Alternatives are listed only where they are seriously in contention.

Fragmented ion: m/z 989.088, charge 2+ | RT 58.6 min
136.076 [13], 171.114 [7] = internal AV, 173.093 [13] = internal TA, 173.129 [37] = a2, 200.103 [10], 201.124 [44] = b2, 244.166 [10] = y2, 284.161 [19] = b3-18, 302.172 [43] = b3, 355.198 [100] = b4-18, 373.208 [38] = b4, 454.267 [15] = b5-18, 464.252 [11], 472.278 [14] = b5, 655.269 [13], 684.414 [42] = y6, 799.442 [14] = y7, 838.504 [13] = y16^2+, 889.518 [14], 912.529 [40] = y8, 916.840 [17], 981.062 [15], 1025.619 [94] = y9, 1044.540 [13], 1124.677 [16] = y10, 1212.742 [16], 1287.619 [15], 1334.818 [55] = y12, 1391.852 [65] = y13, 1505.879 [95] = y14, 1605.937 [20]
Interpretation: TVTAVNGPLVILDNIRGPK [0.99]
Molecular formula: C88H153N25O26
Matched intensity: 83%
Bonds covered: 12 of 18
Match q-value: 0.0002
Protein's organism: Dictyostelium discoideum
Neutral mass: 1976.161 Da
Residues whose order the peaks leave open: T1-V2, P8-L9, N14-G17, P18-K19

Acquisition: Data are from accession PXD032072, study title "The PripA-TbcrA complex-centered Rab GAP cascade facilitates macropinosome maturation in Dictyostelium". The sample was sourced from Dictyostelium discoideum. Proteins were subjected to digestion with trypsin. Instrument = Q Exactive; fragmentation = HCD.